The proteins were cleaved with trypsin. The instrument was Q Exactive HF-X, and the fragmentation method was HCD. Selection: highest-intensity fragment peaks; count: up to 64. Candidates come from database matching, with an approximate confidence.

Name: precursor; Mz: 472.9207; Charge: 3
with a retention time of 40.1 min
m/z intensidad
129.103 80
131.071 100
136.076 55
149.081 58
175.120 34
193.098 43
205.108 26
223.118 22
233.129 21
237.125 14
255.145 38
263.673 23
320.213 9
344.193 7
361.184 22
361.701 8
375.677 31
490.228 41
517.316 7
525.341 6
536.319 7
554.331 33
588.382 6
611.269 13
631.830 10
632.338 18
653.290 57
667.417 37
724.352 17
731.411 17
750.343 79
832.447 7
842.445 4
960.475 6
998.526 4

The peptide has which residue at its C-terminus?
Arginine (R).

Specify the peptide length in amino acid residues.
13 residues in total.

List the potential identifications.
* AGSKIPLPYEGER (confidence 99%)

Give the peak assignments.
750.34 (y(6)); 653.29 (y(5)); 136.08 (imm. Y); 490.23 (y(4)); 667.42 (b(7)); 175.12 (y(1)); 554.33 (b(6)); 375.68 (y(6)++); 361.18 (y(3)); 344.19 (b(4)); 536.32 (b(6)-H2O); 960.48 (y(8))

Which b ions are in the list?
b4, b6 and b7.